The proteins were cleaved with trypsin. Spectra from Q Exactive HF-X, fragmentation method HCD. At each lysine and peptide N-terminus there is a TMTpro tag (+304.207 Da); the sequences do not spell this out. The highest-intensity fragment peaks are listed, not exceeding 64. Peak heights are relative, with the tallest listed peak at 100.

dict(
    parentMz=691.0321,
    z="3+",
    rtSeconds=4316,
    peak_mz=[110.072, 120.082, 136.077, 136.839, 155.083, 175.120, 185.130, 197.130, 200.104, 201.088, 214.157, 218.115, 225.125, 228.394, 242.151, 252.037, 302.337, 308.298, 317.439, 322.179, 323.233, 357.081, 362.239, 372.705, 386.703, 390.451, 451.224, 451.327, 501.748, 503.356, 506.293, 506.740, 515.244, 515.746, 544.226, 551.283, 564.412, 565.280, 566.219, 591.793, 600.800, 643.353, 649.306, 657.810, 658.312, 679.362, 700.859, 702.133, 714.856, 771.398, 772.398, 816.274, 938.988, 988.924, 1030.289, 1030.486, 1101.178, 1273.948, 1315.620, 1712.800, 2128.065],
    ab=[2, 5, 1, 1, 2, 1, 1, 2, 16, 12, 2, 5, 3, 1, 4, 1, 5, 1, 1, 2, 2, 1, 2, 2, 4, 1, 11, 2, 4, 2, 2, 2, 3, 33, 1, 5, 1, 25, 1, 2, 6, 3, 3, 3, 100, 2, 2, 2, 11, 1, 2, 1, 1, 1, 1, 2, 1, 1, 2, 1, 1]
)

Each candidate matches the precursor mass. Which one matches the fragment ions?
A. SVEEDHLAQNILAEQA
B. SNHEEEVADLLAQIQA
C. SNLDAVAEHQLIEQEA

The answer is SNHEEEVADLLAQIQA, option B.

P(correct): 99%
Annotated peaks:
- y2+, 218.115
- b2+, 506.293
- b3+, 643.353
- b3++, 322.179
- b4+, 772.398
- b4++, 386.703
- b5++, 451.224
- b6+, 1030.486
- b6++, 515.746
- b7++, 565.280
- b8++, 600.800
- b9+, 1315.620
- b9++, 658.312
- b10++, 714.856
- b11++, 771.398
- y2-H2O+, 200.104
- y2-NH3+, 201.088
- b6-H2O++, 506.740
- b8-H2O++, 591.793
- b9-H2O++, 649.306
- int LA, 185.130
- int QI-CO, 214.157
- int QI, 242.151
- Imm-H, 110.072